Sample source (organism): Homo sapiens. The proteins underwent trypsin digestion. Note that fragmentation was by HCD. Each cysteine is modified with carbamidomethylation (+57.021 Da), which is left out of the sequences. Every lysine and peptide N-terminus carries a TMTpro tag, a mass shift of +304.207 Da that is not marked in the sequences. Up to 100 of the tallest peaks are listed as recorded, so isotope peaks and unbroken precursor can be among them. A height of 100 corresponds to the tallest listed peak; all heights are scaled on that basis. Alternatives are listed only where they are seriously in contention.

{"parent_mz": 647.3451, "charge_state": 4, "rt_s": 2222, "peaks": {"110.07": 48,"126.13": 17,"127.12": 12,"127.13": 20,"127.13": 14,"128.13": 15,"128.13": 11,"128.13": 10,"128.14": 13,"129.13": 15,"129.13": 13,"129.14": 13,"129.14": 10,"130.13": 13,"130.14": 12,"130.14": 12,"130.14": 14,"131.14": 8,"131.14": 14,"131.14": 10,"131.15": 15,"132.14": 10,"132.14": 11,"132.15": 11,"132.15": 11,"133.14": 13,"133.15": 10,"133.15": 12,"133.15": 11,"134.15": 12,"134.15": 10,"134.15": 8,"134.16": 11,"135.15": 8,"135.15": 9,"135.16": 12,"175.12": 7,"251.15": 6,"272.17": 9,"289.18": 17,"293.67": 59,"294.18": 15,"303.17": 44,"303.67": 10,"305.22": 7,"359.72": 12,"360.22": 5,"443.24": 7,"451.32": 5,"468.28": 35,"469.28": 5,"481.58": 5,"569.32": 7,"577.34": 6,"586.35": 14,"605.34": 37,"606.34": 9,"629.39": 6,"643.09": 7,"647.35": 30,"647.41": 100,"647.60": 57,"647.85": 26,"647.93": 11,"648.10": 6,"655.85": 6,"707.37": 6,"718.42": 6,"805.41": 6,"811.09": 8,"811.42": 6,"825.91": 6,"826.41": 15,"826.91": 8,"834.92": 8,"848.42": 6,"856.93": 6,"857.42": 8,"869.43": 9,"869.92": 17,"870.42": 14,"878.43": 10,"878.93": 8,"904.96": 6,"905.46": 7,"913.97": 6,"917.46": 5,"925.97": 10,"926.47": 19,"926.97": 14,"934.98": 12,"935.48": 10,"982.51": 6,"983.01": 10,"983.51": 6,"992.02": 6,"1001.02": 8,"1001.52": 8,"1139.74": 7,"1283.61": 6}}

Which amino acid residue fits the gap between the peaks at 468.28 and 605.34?
Between the peaks lies a gap of 137.06, matching histidine (H), for which the residue mass is 137.06.

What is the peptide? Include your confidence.
1. YHLLSPEDREELVDGTRPR (prob. 0.99)

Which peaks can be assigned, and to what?
y5++ 293.67
precursor++++ 13C 647.60
H immonium 110.07
b2++ 303.17
b2 605.34
b1 468.28
precursor++++ 647.35
precursor++++ 13C2 647.85
reporter 127.13
y16-NH3++ 926.47
reporter 126.13
y15-NH3++ 869.92
reporter 128.13
y14-NH3++ 826.41
y5++ 13C 294.18
reporter 131.15
reporter 129.13
y16-NH3++ 13C 926.97
reporter 131.14
y5 586.35
reporter 127.13
reporter 130.14
y15-NH3++ 13C 870.42
reporter 129.13
reporter 130.13
reporter 129.14
reporter 128.14
reporter 133.14
reporter 134.15
reporter 135.16
b3++ 359.72
reporter 127.12
reporter 133.15
reporter 130.14
reporter 130.14
y16++ 934.98
reporter 132.15
reporter 133.15
reporter 128.13
reporter 132.14
reporter 132.15
reporter 134.16
reporter 132.14
y15++ 878.43
reporter 134.15
y17-NH3++ 983.01
reporter 131.14
reporter 129.14
y16++ 13C 935.48
b2++ 13C 303.67
reporter 128.13
y16-H2O++ 925.97
reporter 133.15
y15-H2O++ 869.43
y2 272.17
reporter 135.15
b2 13C 606.34
reporter 131.14
b14++ 1001.02
y15++ 13C 878.93
b14++ 13C 1001.52
reporter 135.15
y14-NH3++ 13C 826.91
reporter 134.15
y14++ 834.92
y1 175.12
y11+++ 443.24
whole tag 305.22
y5-NH3 569.32
precursor-NH3++++ 643.09
y14-H2O++ 825.91
a2 577.34
y11-NH3++ 655.85
precursor++++ 13C3 648.10
b3 718.42
b14-H2O++ 992.02
y17-H2O++ 982.51
y17-NH3++ 13C 983.51
internal HL 251.15
b1 13C 469.28
y12+++ 481.58
b3++ 13C 360.22

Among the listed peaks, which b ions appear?
b1, b2, b3 and b14.